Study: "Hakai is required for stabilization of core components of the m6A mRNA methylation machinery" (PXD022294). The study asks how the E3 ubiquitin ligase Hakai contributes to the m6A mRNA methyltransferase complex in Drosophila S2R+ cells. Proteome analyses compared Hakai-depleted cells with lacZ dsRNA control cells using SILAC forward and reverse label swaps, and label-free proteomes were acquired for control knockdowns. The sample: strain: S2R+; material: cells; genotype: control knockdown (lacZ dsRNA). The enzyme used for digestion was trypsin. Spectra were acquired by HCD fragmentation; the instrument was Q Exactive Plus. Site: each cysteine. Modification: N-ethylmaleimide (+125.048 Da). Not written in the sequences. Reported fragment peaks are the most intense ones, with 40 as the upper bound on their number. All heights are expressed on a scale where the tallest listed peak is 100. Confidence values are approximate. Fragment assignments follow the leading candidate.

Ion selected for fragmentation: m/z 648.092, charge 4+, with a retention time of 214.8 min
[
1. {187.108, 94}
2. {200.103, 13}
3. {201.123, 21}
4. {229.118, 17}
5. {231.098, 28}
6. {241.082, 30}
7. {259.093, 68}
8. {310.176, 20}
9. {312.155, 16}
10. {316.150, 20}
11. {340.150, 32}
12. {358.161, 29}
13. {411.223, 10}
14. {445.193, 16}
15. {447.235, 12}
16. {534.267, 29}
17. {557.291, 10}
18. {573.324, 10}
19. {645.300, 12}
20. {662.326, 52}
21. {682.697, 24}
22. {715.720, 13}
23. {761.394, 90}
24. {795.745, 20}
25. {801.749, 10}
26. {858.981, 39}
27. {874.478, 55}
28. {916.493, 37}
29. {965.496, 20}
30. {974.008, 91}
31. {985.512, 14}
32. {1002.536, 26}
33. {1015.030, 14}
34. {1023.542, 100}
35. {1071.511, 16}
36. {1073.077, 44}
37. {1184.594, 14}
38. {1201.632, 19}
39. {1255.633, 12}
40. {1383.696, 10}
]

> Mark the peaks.
y(2) +YK 310.176, y(3) +H 447.235, y(4) +S 534.267, y(5) +Q 662.326, y(6) +V 761.394, y(7) +L 874.478, y(8) +Q 1002.536, y(10) +AQ 1201.632, y(14)^2+ 858.981, y(15)^2+ +D 916.493, y(16)^2+ +D 974.008, y(17)^2+ +V 1023.542, y(17)^3+ 682.697, y(18)^2+ +V 1073.077, y(18)^3+ 715.720, y(20)^3+ +EE 801.749, b(2) +SV 187.108, b(3) +E 316.150, b(4) +E 445.193, y(5)-NH3 645.300, y(8)-NH3 985.512, y(9)-NH3^2+ 557.291, y(16)-NH3^2+ 965.496, y(17)-NH3^2+ 1015.030, int(AQ) 200.103, int(VE-CO) 201.123, int(VE) 229.118, int(EE-CO) 231.098, int(EE-H2O) 241.082, int(EE) 259.093, int(VEE-H2O) 340.150, int(VEE) 358.161

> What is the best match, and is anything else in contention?
SVEEVVDDFRVIAQQLVQSHYK (very likely)

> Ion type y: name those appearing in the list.
y2, y3, y4, y5, y6, y7, y8, y10, y14, y15, y16, y17, y18 and y20.

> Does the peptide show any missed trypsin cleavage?
It contains 1, located after R10.

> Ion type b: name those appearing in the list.
b2, b3 and b4.

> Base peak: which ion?
Peak m/z 1023.542 -> y(17)^2+: the last 17 residues (VDDFRVIAQQLVQSHYK), charge 2+.